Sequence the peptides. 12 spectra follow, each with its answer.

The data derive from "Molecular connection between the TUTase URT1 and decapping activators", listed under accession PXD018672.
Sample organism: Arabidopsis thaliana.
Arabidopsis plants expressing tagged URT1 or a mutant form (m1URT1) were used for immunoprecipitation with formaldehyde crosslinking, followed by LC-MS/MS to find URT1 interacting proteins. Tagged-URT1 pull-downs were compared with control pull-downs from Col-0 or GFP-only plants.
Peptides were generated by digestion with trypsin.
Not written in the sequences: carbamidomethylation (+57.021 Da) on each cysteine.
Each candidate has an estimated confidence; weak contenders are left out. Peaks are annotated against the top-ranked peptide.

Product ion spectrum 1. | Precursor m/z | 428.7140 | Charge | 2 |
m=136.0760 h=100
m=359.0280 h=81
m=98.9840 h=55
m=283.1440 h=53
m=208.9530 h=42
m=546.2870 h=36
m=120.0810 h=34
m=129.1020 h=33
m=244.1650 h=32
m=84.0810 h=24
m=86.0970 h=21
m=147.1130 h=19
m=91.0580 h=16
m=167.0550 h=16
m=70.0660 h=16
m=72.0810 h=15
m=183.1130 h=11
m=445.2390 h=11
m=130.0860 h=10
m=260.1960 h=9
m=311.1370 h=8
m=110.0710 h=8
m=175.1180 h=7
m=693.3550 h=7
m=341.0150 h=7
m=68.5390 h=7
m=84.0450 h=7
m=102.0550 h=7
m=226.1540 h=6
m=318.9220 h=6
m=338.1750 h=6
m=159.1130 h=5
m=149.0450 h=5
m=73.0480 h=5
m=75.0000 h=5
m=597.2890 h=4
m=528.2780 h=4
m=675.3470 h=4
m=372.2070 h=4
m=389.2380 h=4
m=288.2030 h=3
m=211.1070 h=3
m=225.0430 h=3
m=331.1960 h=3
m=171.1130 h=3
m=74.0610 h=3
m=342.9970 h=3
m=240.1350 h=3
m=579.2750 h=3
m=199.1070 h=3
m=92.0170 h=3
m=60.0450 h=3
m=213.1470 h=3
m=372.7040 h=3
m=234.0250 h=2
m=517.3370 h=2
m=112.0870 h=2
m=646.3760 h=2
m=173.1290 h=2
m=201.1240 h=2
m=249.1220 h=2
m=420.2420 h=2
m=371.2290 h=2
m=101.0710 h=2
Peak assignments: 60.0450 [Imm-S], 70.0660 [Imm-P], 74.0610 [Imm-T], 84.0810 [Imm-K-NH3], 120.0810 [Imm-F], 129.1020 [y1-H2O], 130.0860 [y1-NH3], 136.0760 [Imm-Y], 147.1130 [y1], 226.1540 [y2-H2O], 244.1650 [y2], 249.1220 [int(FT)], 283.1440 [a2], 311.1370 [b2], 331.1960 [y3], 338.1750 [y7-H2O++], 445.2390 [y5], 528.2780 [y6-H2O], 546.2870 [y6], 675.3470 [y7-H2O], 693.3550 [y7]
Possible sequences: {"YFTGGSPK": "almost certain"}

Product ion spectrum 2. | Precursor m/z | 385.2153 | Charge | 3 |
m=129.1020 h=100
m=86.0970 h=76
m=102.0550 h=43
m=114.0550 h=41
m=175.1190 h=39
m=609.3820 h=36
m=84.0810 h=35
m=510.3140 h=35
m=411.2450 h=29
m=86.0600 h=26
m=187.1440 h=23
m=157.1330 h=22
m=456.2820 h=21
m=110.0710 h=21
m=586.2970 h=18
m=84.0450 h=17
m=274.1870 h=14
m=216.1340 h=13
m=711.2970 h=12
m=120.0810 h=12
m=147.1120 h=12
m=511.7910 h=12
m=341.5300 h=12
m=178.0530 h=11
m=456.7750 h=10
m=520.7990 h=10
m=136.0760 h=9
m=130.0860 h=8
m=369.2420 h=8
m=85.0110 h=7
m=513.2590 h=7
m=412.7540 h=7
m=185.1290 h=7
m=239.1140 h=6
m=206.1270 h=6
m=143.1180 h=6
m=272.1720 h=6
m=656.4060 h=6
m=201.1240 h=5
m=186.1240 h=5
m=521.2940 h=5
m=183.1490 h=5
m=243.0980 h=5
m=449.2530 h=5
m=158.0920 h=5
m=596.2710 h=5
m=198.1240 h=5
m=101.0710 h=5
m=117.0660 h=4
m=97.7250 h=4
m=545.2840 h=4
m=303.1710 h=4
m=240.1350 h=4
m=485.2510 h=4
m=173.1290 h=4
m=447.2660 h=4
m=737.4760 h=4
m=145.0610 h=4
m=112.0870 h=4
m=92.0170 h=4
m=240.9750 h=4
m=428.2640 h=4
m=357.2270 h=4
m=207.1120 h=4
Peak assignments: 84.0450 [Imm-E-H2O], 84.0810 [Imm-K-NH3], 86.0600 [a1], 102.0550 [Imm-E], 110.0710 [Imm-H], 112.0870 [Imm-R-NH3], 114.0550 [b1], 158.0920 [y1-NH3], 175.1190 [y1], 206.1270 [y3++], 243.0980 [b2], 274.1870 [y2], 369.2420 [y6++], 411.2450 [y3], 412.7540 [y7++], 447.2660 [y8-H2O++], 510.3140 [y4], 511.7910 [y9-H2O++], 520.7990 [y9++], 609.3820 [y5], 737.4760 [y6]
Possible sequences: {"[Acetyl]-AESSKVVHVR": "almost certain"}

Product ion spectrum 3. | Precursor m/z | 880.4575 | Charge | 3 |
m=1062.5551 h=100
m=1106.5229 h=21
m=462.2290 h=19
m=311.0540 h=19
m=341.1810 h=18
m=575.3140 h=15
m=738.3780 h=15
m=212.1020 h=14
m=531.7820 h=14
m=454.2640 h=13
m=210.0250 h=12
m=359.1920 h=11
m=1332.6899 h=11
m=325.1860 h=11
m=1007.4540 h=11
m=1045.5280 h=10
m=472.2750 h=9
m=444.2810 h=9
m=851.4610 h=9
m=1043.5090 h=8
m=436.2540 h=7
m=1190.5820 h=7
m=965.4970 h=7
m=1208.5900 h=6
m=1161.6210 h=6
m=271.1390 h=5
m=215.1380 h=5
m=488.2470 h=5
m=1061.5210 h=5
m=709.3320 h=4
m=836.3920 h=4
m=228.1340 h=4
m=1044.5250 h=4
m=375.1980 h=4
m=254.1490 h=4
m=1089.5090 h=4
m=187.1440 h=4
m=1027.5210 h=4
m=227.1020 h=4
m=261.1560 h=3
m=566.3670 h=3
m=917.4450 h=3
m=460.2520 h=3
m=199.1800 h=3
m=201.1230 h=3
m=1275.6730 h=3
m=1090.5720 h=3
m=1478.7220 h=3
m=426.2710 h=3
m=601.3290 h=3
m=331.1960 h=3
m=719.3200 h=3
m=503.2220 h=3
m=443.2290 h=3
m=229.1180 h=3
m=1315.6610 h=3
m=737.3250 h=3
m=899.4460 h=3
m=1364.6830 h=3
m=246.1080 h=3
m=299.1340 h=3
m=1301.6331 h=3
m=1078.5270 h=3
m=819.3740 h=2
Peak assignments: 187.1440 [a2], 201.1230 [int(SI)], 212.1020 [int(PN)], 215.1380 [b2], 228.1340 [int(NL)], 246.1080 [int(TGS)], 254.1490 [b3-H2O], 261.1560 [y2], 271.1390 [int(VGN)], 299.1340 [int(PNS)], 325.1860 [int(IPN)], 331.1960 [a4], 341.1810 [b4-H2O], 359.1920 [b4], 375.1980 [y3], 444.2810 [a5], 454.2640 [b5-H2O], 462.2290 [y4], 472.2750 [b5], 488.2470 [int(PNLY)], 503.2220 [int(PNSFG)], 531.7820 [y9++], 575.3140 [y5], 601.3290 [int(PNLYL)], 738.3780 [y6], 851.4610 [y7], 965.4970 [y8], 1043.5090 [b11-H2O], 1045.5280 [y9-NH3], 1061.5210 [b11], 1062.5551 [y9], 1161.6210 [y10], 1190.5820 [b12-H2O], 1208.5900 [b12], 1275.6730 [y11], 1315.6610 [y12-NH3], 1332.6899 [y12], 1364.6830 [b14], 1478.7220 [b15]
Possible sequences: {"LTGSIPNSFGSFVGNVPNLYLSNNK": "almost certain"}

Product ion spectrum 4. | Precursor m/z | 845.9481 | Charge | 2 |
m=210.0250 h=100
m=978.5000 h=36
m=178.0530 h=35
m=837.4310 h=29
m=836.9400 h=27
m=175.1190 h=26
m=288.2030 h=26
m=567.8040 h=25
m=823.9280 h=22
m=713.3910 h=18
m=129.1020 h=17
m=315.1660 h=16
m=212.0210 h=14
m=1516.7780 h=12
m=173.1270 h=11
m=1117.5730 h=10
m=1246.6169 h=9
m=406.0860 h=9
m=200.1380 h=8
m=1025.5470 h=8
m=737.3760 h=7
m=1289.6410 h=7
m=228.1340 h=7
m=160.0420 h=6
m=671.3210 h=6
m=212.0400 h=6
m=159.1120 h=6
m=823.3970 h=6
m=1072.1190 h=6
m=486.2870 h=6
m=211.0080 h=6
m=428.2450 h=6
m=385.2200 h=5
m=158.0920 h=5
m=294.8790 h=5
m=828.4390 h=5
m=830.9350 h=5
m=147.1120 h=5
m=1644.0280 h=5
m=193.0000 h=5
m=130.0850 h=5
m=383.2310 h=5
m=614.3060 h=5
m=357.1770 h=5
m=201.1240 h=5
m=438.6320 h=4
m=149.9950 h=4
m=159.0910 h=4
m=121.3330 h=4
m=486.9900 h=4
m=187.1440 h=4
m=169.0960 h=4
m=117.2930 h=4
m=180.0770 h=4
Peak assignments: 158.0920 [y1-NH3], 173.1270 [a2], 175.1190 [y1], 200.1380 [int(LN-CO)], 201.1240 [b2], 228.1340 [int(LN)], 315.1660 [b3], 357.1770 [int(NIE)], 385.2200 [y3-NH3], 428.2450 [b4], 567.8040 [y9++], 713.3910 [b6], 737.3760 [y12-NH3++], 836.9400 [parent-H2O++], 837.4310 [parent-NH3++], 978.5000 [y8], 1117.5730 [y9-NH3], 1246.6169 [y10-NH3], 1289.6410 [b11], 1516.7780 [b13]
Possible sequences: {"SLNIERPTYTNLNR": "almost certain"}

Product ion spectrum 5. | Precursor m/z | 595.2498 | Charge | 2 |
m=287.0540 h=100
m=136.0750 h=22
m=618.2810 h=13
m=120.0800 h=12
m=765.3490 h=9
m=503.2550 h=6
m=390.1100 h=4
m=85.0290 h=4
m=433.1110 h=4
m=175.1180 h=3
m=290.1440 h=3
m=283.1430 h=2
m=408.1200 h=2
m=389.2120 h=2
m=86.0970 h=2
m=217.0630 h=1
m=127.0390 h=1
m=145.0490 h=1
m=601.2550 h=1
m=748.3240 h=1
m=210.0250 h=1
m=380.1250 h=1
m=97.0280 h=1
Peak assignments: 120.0800 [Imm-F], 136.0750 [Imm-Y], 175.1180 [y1], 290.1440 [y2], 389.2120 [y3], 503.2550 [y4], 601.2550 [y5-NH3], 618.2810 [y5], 748.3240 [y6-NH3], 765.3490 [y6]
Possible sequences: {"CTYFDNVDR": "almost certain"}

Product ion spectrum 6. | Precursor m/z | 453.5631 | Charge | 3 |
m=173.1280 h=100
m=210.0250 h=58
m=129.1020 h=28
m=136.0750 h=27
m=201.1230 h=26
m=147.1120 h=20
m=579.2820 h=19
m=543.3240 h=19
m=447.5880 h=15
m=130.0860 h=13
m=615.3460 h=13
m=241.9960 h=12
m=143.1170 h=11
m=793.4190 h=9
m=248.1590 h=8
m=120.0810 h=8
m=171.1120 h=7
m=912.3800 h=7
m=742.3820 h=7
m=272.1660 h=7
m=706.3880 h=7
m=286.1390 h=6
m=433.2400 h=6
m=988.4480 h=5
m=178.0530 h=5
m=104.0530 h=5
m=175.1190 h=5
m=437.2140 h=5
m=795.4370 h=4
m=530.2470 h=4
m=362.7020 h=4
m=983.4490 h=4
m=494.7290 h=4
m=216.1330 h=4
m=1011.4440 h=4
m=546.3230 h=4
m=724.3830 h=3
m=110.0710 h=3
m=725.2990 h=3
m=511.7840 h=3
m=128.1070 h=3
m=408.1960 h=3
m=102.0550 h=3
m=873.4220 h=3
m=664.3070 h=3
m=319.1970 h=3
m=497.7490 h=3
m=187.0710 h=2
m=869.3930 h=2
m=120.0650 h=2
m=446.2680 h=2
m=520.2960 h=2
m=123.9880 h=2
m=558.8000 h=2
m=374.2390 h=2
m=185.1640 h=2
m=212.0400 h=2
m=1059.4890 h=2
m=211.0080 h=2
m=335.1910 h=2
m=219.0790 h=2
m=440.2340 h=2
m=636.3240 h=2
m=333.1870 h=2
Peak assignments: 102.0550 [y1-H2O], 104.0530 [Imm-M], 110.0710 [Imm-H], 120.0650 [y1], 173.1280 [a2], 201.1230 [b2], 248.1590 [y2], 286.1390 [int(VAD)], 335.1910 [y3], 408.1960 [int(GNHV)], 437.2140 [y8++], 494.7290 [y9++], 530.2470 [y10++], 636.3240 [y12++], 742.3820 [y7], 873.4220 [y8], 988.4480 [y9], 1059.4890 [y10]
Possible sequences: {"SLVADMGNHVSKT": "almost certain"}

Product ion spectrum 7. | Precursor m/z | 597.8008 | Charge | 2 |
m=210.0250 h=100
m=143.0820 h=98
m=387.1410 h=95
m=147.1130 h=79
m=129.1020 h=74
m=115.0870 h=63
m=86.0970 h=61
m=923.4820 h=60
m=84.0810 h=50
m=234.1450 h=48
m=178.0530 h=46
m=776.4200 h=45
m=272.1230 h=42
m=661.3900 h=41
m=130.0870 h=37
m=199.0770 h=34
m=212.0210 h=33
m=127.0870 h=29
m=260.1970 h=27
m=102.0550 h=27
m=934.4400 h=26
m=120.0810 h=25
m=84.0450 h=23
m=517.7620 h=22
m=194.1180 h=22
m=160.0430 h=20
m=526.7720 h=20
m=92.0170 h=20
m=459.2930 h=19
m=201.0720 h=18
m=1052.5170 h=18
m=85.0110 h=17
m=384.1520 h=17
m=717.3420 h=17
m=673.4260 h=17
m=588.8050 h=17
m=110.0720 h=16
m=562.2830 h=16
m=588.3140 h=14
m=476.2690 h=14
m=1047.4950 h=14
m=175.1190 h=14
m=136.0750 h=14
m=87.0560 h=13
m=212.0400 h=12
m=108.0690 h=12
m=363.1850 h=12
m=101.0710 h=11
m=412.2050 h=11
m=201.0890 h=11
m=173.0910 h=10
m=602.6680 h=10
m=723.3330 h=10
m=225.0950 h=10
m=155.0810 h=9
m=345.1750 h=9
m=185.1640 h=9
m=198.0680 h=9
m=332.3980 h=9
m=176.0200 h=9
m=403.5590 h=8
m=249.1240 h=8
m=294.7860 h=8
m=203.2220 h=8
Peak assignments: 84.0450 [Imm-E-H2O], 84.0810 [Imm-K-NH3], 86.0970 [Imm-L/I], 102.0550 [Imm-E], 115.0870 [a2], 120.0810 [Imm-F], 129.1020 [y1-H2O], 130.0870 [y1-NH3], 143.0820 [b2], 147.1130 [y1], 173.0910 [int(AE-CO)], 201.0890 [int(AE)], 234.1450 [y2], 272.1230 [b3], 345.1750 [y3-H2O], 363.1850 [y3], 476.2690 [y4], 517.7620 [y9-H2O++], 526.7720 [y9++], 562.2830 [y10++], 588.8050 [parent-H2O++], 661.3900 [y6], 776.4200 [y7], 923.4820 [y8], 1052.5170 [y9]
Possible sequences: {"AAEFDGKIESK": "highly likely"}

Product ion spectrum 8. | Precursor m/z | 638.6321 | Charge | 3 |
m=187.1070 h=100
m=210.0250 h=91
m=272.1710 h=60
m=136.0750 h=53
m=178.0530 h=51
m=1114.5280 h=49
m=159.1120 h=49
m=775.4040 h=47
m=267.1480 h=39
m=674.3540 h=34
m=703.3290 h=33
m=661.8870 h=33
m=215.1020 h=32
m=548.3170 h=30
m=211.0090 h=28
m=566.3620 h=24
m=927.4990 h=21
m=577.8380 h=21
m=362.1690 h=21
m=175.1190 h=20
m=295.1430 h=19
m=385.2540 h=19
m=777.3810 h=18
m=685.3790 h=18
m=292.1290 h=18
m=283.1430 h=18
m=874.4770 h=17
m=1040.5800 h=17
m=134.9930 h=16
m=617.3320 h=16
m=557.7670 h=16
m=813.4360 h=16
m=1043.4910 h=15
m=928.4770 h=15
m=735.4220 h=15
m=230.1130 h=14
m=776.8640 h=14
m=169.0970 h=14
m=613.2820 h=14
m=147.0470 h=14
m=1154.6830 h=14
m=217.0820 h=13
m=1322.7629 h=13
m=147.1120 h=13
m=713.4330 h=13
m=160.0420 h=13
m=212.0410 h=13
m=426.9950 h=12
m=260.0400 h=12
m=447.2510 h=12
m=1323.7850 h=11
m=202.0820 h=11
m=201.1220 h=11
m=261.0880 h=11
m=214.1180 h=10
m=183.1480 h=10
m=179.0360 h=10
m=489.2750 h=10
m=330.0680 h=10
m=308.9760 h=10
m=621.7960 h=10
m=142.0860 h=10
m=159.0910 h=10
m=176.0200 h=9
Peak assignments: 136.0750 [Imm-Y], 175.1190 [y1], 187.1070 [a2], 215.1020 [b2], 272.1710 [y2], 362.1690 [b3], 385.2540 [y3], 548.3170 [y4], 557.7670 [y9++], 613.2820 [y10-NH3++], 621.7960 [y10++], 685.3790 [y5], 703.3290 [y11++], 776.8640 [y12++], 813.4360 [y6], 1043.4910 [y8], 1114.5280 [y9]
Possible sequences: {"DVFFYQADDQHYIPR": "almost certain"}

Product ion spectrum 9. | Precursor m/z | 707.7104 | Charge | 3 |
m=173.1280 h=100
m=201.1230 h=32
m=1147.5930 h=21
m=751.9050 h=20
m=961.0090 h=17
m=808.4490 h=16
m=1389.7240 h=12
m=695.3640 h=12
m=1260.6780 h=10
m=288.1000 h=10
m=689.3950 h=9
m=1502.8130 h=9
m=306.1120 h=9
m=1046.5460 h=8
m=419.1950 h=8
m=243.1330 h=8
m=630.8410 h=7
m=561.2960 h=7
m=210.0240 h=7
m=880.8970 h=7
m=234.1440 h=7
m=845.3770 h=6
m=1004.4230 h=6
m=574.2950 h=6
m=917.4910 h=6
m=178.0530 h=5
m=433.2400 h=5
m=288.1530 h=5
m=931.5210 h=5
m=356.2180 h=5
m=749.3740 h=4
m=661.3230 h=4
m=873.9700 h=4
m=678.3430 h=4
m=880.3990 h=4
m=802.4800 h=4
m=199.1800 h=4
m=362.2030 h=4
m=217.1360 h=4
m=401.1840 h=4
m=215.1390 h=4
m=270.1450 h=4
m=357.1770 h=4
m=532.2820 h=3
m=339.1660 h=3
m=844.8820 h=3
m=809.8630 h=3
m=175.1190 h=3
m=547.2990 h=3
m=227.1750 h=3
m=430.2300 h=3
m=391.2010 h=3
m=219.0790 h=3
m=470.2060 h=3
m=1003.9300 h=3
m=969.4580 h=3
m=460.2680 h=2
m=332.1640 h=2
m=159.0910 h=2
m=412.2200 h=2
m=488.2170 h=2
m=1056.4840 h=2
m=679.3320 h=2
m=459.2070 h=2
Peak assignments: 173.1280 [a2], 199.1800 [int(IL-CO)], 201.1230 [b2], 215.1390 [int(IT)], 219.0790 [int(SM)], 227.1750 [int(IL)], 234.1440 [y2], 243.1330 [int(LE)], 270.1450 [b3-H2O], 288.1000 [int(SSM-H2O)], 288.1530 [b3], 306.1120 [int(SSM)], 332.1640 [int(SMI)], 356.2180 [int(ILE)], 357.1770 [b4-H2O], 362.2030 [y3], 419.1950 [int(LSSM)], 433.2400 [y4], 459.2070 [int(EITD)], 488.2170 [b5-H2O], 561.2960 [y5], 574.2950 [y10++], 630.8410 [y11++], 689.3950 [y6], 695.3640 [y12++], 751.9050 [y13++], 802.4800 [y7], 808.4490 [y14++], 873.9700 [y15++], 917.4910 [y16++], 931.5210 [y8], 961.0090 [y17++], 1046.5460 [y9], 1147.5930 [y10], 1260.6780 [y11], 1389.7240 [y12], 1502.8130 [y13]
Possible sequences: {"SLSSMILEITDELKQAQSK": "almost certain"}

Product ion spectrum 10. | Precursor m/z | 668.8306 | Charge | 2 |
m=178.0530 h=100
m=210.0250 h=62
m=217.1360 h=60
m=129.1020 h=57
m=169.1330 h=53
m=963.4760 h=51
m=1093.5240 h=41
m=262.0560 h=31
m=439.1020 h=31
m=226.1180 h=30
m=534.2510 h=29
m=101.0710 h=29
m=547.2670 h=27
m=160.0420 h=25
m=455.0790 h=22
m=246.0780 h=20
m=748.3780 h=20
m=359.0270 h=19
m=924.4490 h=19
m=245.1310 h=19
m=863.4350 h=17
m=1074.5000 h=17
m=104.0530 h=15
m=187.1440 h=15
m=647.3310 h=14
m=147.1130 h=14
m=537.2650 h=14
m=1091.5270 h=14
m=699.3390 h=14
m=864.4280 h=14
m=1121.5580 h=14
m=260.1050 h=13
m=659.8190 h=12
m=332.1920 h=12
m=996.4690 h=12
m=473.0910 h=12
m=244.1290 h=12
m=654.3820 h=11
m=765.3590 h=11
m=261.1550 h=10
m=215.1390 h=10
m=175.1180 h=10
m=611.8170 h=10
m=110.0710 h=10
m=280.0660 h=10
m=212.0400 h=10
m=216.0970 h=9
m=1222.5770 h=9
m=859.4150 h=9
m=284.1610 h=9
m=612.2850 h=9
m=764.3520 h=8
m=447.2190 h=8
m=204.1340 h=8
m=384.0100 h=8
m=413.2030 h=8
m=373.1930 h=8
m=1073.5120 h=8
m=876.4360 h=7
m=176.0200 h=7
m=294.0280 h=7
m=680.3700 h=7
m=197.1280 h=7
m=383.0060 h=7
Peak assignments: 101.0710 [Imm-Q], 104.0530 [Imm-M], 129.1020 [y1-H2O], 147.1130 [y1], 217.1360 [a2], 244.1290 [y2-NH3], 245.1310 [b2], 261.1550 [y2], 332.1920 [y3], 373.1930 [b3], 447.2190 [y4], 534.2510 [y5], 537.2650 [y10-H2O++], 647.3310 [y6], 659.8190 [parent-NH3++], 748.3780 [y7], 859.4150 [y8-NH3], 876.4360 [y8], 963.4760 [y9], 1073.5120 [y10-H2O], 1074.5000 [y10-NH3], 1091.5270 [y10], 1222.5770 [y11]
Possible sequences: {"IMQSQTLSDANK with an M+1 precursor": "highly likely"}

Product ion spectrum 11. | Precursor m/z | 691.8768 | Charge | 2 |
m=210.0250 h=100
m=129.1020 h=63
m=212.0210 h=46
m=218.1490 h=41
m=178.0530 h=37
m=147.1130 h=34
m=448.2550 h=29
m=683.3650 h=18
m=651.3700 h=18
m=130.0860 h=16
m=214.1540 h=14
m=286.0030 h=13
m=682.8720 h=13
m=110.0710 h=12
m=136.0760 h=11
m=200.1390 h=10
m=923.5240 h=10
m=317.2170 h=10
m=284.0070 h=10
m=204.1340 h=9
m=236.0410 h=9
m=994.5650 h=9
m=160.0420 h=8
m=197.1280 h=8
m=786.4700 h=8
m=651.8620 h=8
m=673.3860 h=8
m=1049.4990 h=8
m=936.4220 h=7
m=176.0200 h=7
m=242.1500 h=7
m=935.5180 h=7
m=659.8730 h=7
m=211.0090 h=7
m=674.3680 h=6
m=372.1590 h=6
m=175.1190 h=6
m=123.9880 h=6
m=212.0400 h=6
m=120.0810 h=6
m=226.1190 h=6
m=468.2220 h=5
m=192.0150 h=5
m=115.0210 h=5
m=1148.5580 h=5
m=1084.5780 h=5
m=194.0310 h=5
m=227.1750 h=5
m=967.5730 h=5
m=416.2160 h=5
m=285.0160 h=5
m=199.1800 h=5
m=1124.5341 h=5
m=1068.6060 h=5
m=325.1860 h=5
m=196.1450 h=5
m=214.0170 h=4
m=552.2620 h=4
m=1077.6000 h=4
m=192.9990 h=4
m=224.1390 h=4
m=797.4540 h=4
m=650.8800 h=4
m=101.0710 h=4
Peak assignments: 101.0710 [a1], 110.0710 [Imm-H], 129.1020 [y1-H2O], 130.0860 [y1-NH3], 147.1130 [y1], 200.1390 [y2-H2O], 214.1540 [a2], 218.1490 [y2], 224.1390 [b2-H2O], 242.1500 [b2], 317.2170 [y3], 325.1860 [b3-CH4SO], 372.1590 [b3-NH3], 468.2220 [b8-H2O++], 659.8730 [parent-CH4SO++], 673.3860 [y6], 682.8720 [parent-H2O++], 683.3650 [parent-NH3++], 786.4700 [y7], 923.5240 [y8], 936.4220 [b8-NH3], 994.5650 [y9], 1049.4990 [b9-NH3], 1077.6000 [y10-CH4SO]
Possible sequences: {"QLM[Oxidation]AHLENLVAK": "almost certain"}

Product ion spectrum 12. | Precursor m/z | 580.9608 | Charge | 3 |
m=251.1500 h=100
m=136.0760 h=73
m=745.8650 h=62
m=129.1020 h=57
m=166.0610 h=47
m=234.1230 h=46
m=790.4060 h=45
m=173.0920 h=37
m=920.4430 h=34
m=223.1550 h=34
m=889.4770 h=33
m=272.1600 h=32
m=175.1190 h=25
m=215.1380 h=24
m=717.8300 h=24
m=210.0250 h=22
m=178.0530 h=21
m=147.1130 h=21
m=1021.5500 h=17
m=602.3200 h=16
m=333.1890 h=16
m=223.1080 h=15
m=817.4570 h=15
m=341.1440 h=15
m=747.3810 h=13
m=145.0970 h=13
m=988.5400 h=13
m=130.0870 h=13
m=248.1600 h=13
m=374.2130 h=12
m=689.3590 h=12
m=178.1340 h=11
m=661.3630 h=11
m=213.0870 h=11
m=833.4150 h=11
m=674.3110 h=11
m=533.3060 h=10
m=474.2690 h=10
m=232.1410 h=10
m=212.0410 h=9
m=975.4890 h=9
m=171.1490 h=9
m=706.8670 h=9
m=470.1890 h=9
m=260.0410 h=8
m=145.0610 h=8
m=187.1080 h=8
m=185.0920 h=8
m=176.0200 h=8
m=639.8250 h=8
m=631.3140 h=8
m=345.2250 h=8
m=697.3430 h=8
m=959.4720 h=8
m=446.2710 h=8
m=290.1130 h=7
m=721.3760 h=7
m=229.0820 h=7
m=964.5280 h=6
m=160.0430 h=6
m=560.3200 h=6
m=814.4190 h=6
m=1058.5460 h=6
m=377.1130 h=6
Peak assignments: 175.1190 [y1], 223.1550 [a2], 251.1500 [b2], 341.1440 [int(PDQ)], 345.2250 [y3], 470.1890 [int(PDQE)], 474.2690 [y4], 602.3200 [y5], 631.3140 [y11-NH3++], 639.8250 [y11++], 697.3430 [y12++], 745.8650 [y13++], 817.4570 [y7], 964.5280 [y8], 1021.5500 [y9]
Possible sequences: {"LHPDQEGFSKQEAVR": "almost certain"}